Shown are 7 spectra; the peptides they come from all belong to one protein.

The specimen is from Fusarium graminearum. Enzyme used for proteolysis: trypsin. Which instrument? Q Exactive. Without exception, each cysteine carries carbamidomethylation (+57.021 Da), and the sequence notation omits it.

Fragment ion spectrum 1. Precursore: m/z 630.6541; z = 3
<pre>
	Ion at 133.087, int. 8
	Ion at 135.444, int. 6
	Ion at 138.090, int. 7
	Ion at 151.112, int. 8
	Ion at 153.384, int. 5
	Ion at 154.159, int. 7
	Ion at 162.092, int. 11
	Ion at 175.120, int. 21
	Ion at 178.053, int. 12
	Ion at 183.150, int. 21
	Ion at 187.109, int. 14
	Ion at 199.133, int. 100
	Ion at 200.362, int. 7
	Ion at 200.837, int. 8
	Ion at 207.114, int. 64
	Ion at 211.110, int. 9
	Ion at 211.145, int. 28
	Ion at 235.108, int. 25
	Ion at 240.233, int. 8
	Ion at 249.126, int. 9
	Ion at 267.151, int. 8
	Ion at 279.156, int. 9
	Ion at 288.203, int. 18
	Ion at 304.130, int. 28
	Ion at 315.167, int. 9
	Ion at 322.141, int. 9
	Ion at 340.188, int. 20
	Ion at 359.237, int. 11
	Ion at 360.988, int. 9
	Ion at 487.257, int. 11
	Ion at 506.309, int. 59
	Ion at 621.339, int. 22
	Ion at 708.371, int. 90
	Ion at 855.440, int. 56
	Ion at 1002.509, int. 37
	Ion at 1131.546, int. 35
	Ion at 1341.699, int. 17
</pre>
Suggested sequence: SFSVQPLEFFSDFALR
ID confidence: confident, 99%
Other possibilities: -
What each peak is:
175.120: y1
288.203: y2
359.237: y3
506.309: y4
621.339: y5
708.371: y6
855.440: y7
1002.509: y8
1131.546: y9
1341.699: y11
235.108: b2
322.141: b3
304.130: b3-18
207.114: a2
183.150: internal-PL-28
187.109: internal-SV
211.145: internal-PL
315.167: internal-SVQ
340.188: internal-PLE
487.257: internal-PLEF

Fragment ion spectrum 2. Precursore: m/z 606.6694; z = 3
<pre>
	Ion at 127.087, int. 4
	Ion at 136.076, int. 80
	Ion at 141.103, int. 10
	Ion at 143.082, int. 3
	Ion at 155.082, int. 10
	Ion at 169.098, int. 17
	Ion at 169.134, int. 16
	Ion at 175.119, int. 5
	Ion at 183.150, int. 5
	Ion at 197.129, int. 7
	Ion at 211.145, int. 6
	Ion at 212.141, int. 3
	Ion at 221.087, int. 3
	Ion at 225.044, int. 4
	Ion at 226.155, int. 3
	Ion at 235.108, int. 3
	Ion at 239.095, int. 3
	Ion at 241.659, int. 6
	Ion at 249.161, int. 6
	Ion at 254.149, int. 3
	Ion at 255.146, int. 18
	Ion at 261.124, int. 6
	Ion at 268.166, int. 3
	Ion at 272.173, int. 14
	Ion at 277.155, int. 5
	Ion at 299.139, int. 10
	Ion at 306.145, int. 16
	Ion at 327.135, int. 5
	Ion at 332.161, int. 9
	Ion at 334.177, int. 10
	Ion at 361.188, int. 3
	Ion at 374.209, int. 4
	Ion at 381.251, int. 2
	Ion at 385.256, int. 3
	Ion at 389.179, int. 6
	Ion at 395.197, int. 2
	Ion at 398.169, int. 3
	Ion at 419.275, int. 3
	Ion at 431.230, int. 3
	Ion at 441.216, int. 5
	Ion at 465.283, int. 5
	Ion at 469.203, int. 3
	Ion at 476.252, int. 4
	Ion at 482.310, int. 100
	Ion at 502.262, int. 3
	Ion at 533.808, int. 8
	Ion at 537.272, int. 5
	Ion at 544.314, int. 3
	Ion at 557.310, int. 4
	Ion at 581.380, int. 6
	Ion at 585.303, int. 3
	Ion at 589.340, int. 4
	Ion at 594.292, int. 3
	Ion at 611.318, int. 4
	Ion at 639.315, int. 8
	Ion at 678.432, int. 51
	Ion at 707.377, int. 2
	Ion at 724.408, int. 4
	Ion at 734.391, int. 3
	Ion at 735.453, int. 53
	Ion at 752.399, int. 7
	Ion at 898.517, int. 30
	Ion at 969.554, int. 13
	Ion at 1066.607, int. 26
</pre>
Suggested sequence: AAYYLGLPAYGPVPLPR
ID confidence: confident, 99%
Other possibilities: -
What each peak is:
175.119: y1
272.173: y2
385.256: y3
482.310: y4
241.659: y4(2+)
581.380: y5
678.432: y6
735.453: y7
898.517: y8
969.554: y9
1066.607: y10
533.808: y10(2+)
143.082: b2
306.145: b3
639.315: b6
752.399: b7
255.146: y2-17
465.283: y4-17
734.391: b7-18
611.318: a6
724.408: a7
127.087: internal-GP-28
141.103: internal-PA-28
155.082: internal-GP
169.098: internal-PA
169.134: internal-PV-28
183.150: internal-LP-28
197.129: internal-PV
211.145: internal-LP
235.108: internal-AY
249.161: internal-YL-28
254.149: internal-GPV
268.166: internal-GLP
277.155: internal-YL
299.139: internal-YY-28
327.135: internal-YY
332.161: internal-PAY
334.177: internal-YLG
381.251: internal-LGLP
398.169: internal-AYY
585.303: internal-PAYGPV
136.076: immonium Y

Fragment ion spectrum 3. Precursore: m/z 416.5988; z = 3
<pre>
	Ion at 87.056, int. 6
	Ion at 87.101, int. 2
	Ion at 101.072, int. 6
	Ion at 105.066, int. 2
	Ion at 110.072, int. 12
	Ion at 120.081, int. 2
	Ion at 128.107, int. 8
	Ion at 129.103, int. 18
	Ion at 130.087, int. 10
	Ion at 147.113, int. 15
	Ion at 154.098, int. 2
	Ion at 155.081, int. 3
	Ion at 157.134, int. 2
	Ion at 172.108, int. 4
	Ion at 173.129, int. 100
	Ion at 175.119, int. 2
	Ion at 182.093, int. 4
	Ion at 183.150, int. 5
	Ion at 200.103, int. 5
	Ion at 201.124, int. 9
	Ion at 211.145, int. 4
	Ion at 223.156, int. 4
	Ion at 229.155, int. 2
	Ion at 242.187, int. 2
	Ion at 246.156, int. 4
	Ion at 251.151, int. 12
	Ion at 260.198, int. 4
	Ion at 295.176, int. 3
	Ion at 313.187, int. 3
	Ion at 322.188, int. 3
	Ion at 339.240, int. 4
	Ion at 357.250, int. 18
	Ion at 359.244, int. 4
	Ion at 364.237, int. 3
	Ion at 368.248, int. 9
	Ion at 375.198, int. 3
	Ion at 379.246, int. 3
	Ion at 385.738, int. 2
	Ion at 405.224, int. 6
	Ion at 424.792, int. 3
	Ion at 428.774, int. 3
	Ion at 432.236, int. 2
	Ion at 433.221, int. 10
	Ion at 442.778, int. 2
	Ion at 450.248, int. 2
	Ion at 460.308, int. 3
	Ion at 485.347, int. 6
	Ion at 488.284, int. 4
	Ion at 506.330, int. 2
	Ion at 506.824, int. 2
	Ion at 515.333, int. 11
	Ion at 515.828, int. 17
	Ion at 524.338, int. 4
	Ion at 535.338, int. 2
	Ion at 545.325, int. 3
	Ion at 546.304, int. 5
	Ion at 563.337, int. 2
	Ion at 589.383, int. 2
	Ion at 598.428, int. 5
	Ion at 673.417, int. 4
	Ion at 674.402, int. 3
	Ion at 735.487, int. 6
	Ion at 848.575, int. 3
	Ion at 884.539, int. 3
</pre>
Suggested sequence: SIQALHLKPLK
ID confidence: confident, 99%
Other possibilities: -
What each peak is:
147.113: y1
260.198: y2
357.250: y3
485.347: y4
598.428: y5
735.487: y6
368.248: y6(2+)
848.575: y7
424.792: y7(2+)
460.308: y8(2+)
524.338: y9(2+)
201.124: b2
129.103: y1-18
130.087: y1-17
242.187: y2-18
339.240: y3-18
515.828: y9-17(2+)
173.129: a2
172.108: internal-QA-28
183.150: internal-PL-28
200.103: internal-QA
211.145: internal-PL
223.156: internal-LH-28
251.151: internal-LH
313.187: internal-IQA
322.188: internal-ALH
364.237: internal-LHL
379.246: internal-HLK
450.248: internal-QALH
101.072: immonium Q
110.072: immonium H

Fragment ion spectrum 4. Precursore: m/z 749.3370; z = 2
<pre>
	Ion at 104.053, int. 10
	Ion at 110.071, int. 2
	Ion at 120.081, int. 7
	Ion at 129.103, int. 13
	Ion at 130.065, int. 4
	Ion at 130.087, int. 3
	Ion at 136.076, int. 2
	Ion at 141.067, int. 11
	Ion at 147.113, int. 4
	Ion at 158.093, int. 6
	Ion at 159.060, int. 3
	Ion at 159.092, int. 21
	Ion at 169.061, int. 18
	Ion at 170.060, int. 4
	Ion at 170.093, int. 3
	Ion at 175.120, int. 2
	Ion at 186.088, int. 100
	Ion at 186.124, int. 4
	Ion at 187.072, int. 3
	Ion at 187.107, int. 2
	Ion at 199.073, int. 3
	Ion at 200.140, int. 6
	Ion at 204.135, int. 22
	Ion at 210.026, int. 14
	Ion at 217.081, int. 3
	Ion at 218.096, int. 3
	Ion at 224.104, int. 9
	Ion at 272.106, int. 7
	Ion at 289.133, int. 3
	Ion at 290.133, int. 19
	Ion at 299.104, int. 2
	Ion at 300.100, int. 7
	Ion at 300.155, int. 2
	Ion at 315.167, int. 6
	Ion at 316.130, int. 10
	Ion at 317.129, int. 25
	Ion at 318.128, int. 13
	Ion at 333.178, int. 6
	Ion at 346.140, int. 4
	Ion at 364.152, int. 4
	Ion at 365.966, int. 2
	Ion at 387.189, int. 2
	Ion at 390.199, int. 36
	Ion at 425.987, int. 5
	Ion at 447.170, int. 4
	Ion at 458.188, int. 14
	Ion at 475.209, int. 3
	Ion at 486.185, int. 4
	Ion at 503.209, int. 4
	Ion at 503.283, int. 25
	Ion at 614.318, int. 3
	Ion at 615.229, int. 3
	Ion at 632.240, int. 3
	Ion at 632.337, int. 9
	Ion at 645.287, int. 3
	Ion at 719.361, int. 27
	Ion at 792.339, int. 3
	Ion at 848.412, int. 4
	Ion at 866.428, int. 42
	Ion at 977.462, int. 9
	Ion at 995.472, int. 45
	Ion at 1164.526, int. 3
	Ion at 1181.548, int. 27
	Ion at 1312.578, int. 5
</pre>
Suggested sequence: ANMWEFSELGEGK
ID confidence: confident, 99%
Other possibilities: -
What each peak is:
147.113: y1
204.135: y2
333.178: y3
390.199: y4
503.283: y5
719.361: y7
866.428: y8
995.472: y9
1181.548: y10
186.088: b2
317.129: b3
503.209: b4
129.103: y1-18
130.087: y1-17
186.124: y2-18
187.107: y2-17
315.167: y3-18
614.318: y6-18
848.412: y8-18
977.462: y9-18
1164.526: y10-17
169.061: b2-17
300.100: b3-17
486.185: b4-17
615.229: b5-17
158.093: a2
289.133: a3
187.072: internal-GE
199.073: internal-SE-18
217.081: internal-SE
290.133: internal-MW-28
300.155: internal-ELG
316.130: internal-WE
318.128: internal-MW
346.140: internal-EFS-18
364.152: internal-EFS
387.189: internal-SELG
447.170: internal-MWE
104.053: immonium M
120.081: immonium F
159.092: immonium W

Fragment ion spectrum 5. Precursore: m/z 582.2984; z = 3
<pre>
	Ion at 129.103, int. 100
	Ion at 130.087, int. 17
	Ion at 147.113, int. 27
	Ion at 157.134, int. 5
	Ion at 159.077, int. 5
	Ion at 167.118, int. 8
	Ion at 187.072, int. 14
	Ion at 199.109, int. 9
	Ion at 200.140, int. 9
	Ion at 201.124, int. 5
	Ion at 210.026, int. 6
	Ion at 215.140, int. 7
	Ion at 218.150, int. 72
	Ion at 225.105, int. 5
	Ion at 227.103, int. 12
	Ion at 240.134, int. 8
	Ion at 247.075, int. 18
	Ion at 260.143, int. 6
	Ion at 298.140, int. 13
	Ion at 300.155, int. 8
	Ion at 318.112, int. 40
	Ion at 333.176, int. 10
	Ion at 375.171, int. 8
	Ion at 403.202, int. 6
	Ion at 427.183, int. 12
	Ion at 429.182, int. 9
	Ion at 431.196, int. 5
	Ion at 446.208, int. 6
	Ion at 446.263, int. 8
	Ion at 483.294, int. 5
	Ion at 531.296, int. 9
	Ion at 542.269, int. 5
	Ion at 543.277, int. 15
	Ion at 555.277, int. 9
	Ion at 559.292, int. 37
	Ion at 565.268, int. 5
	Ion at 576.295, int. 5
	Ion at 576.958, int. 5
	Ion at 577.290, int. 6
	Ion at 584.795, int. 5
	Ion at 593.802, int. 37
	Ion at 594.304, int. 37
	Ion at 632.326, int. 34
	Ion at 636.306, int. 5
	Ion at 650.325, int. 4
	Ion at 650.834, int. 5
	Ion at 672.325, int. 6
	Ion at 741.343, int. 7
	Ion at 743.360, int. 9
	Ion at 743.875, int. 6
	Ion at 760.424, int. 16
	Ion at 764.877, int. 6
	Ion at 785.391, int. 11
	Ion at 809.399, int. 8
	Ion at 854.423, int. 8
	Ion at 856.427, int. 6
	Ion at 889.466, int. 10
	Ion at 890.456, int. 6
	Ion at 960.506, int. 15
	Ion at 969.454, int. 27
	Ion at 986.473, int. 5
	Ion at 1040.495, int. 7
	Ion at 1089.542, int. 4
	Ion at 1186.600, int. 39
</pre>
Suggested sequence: KMDALPEAEKGEIDAK
ID confidence: confident, 99%
Other possibilities: -
What each peak is:
147.113: y1
218.150: y2
333.176: y3
446.263: y4
632.326: y6
760.424: y7
889.466: y8
960.506: y9
1089.542: y10
1186.600: y11
593.802: y11(2+)
260.143: b2
375.171: b3
446.208: b4
559.292: b5
785.391: b7
856.427: b8
650.325: b12(2+)
129.103: y1-18
130.087: y1-17
200.140: y2-18
201.124: y2-17
584.795: y11-18(2+)
429.182: b4-17
542.269: b5-17
577.290: b11-17(2+)
531.296: a5
576.295: precursor-18(3+)
159.077: internal-DA-28
187.072: internal-DA
199.109: internal-PE-28
227.103: internal-PE
247.075: internal-MD
298.140: internal-PEA
300.155: internal-DAL
318.112: internal-MDA
427.183: internal-PEAE
431.196: internal-MDAL
555.277: internal-PEAEK
594.304: y11(2+) M+1

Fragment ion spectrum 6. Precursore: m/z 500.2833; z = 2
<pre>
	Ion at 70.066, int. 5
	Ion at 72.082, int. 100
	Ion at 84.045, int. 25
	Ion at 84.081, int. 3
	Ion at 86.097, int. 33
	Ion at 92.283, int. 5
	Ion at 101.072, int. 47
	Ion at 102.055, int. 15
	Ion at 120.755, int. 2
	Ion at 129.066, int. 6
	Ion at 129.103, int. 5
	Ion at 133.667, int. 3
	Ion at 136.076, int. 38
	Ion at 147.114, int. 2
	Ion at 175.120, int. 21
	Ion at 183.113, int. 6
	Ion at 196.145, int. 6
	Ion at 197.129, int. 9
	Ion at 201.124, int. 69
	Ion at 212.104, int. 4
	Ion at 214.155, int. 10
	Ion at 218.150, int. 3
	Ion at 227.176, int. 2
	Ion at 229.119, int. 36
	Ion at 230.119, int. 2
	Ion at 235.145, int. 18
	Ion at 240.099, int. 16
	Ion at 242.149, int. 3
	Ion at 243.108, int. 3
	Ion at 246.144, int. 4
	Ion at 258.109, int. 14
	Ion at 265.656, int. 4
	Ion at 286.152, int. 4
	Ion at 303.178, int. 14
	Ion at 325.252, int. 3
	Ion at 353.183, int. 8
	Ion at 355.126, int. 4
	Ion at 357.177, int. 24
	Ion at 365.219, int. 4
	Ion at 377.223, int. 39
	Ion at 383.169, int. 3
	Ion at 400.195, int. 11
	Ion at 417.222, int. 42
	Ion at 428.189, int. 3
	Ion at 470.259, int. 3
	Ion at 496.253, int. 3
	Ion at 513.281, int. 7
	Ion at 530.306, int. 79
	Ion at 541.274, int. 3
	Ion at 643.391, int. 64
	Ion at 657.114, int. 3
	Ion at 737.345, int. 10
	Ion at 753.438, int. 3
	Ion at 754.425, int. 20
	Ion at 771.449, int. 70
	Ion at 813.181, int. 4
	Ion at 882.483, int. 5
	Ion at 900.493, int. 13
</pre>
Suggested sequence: VEQILNQR
ID confidence: confident, 99%
Other possibilities: -
What each peak is:
175.120: y1
303.178: y2
417.222: y3
530.306: y4
265.656: y4(2+)
643.391: y5
771.449: y6
900.493: y7
229.119: b2
357.177: b3
470.259: b4
286.152: y2-17
400.195: y3-17
513.281: y4-17
754.425: y6-17
882.483: y7-18
201.124: a2
214.155: internal-QI-28
227.176: internal-IL
240.099: internal-EQ-18
242.149: internal-QI
243.108: internal-NQ
258.109: internal-EQ
72.082: immonium V
84.045: immonium E-18
86.097: immonium L/I
101.072: immonium Q
102.055: immonium E

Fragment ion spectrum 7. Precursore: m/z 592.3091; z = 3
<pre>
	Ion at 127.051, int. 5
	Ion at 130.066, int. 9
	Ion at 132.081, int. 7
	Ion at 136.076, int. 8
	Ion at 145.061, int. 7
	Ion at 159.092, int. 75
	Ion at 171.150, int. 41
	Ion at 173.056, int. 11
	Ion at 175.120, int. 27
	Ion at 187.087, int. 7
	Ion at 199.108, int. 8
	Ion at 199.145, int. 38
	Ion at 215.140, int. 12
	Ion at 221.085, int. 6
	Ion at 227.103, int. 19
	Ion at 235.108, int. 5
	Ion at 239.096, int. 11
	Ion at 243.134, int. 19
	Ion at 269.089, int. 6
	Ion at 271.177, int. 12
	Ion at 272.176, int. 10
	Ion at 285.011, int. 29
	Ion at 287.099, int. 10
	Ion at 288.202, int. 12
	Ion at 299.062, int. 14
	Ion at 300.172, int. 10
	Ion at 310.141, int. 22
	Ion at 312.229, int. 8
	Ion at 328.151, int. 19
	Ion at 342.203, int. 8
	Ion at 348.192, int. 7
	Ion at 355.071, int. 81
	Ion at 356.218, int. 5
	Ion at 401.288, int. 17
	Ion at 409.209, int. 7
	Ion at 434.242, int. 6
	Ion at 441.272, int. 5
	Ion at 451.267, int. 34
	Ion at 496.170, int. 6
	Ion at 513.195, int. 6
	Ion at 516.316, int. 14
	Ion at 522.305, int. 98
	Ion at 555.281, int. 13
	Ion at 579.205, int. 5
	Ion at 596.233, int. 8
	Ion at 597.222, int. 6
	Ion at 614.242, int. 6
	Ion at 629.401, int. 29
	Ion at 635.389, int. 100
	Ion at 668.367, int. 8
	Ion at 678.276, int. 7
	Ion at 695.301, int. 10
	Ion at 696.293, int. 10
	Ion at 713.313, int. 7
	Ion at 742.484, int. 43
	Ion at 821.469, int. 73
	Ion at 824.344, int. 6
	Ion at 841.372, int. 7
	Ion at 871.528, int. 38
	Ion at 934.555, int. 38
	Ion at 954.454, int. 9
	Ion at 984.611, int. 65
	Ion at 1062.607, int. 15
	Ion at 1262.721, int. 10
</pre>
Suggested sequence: DGNPETVQLWLAYLR
ID confidence: confident, 99%
Other possibilities: -
What each peak is:
175.120: y1
288.202: y2
451.267: y3
522.305: y4
635.389: y5
821.469: y6
934.555: y7
1062.607: y8
1262.721: y10
173.056: b2
287.099: b3
513.195: b5
614.242: b6
713.313: b7
841.372: b8
954.454: b9
271.177: y2-17
434.242: y3-17
269.089: b3-18
496.170: b5-17
596.233: b6-18
597.222: b6-17
695.301: b7-18
696.293: b7-17
824.344: b8-17
145.061: a2
199.108: internal-PE-28
227.103: internal-PE
235.108: internal-AY
272.176: internal-LW-28
300.172: internal-LW
310.141: internal-PET-18
328.151: internal-PET
348.192: internal-LAY
555.281: internal-PETVQ
668.367: internal-PETVQL
136.076: immonium Y
159.092: immonium W

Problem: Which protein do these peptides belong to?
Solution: Small ribosomal subunit protein uS10m (RSM10, Q4IJK2, Gibberella zeae).

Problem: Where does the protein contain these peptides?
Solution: SIQALHLKPLK (52-62), SFSVQPLEFFSDFALR (78-93), AAYYLGLPAYGPVPLPR (94-110), DGNPETVQLWLAYLR (144-158), ANMWEFSELGEGK (169-181), KMDALPEAEKGEIDAK (182-197), VEQILNQR (213-220).

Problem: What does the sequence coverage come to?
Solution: Coverage 41% (96/236 residues).